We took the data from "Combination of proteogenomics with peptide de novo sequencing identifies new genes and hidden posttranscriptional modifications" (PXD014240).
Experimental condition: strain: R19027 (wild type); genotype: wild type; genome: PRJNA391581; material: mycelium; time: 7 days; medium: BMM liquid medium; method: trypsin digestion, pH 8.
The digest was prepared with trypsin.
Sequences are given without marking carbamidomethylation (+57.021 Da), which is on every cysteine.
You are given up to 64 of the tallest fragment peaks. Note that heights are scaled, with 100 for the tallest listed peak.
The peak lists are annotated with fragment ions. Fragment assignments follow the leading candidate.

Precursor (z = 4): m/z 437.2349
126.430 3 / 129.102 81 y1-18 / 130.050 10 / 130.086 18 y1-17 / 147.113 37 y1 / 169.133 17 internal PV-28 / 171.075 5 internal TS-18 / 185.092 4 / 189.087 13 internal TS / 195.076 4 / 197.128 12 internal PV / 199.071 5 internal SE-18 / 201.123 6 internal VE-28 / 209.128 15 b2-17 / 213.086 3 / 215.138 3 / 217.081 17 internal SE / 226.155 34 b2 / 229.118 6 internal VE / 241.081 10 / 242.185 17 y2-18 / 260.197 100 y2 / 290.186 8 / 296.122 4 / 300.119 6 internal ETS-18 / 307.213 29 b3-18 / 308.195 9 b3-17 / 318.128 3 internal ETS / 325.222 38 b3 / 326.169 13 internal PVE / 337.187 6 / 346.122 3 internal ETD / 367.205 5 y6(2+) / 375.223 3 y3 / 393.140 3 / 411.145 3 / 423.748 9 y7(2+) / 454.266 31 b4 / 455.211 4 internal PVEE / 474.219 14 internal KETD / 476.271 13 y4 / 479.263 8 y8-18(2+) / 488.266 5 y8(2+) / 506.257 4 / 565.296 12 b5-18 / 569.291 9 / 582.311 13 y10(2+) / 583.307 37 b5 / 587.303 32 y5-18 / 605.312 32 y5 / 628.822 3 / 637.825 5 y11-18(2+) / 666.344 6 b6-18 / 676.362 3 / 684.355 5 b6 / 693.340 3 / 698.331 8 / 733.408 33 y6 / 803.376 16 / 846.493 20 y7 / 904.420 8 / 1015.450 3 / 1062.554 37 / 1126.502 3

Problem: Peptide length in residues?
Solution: It contains 15 residues.

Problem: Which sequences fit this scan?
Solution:
1) KPVEETSEIKETDLK, 99%